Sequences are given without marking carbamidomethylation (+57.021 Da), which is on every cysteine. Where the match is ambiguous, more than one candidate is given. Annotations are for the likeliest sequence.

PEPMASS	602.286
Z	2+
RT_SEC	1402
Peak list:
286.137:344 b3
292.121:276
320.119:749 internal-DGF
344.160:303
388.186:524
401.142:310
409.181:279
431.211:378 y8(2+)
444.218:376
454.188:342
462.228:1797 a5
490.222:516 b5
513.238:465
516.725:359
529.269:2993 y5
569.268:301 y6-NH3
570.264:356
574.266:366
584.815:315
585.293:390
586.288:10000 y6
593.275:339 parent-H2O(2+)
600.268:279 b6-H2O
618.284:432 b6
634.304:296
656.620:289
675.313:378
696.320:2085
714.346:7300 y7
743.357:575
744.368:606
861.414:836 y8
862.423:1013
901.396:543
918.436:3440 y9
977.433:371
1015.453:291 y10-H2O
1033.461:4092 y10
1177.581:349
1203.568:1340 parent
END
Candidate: GLDGFQGP(ox)SGPR (doubtful, 35%) or GLDGFQGPSGP(ox)R (doubtful, 35%)
The peaks do not settle the modification site.
Measured neutral mass: 1202.557 Da

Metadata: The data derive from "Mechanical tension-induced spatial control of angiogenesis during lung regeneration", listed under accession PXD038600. The sample originates from Mus musculus. Sample details: strain: C57BL/6; material: lung; extract: extracellular matrix. Enzyme: trypsin. Acquired on Q Exactive HF.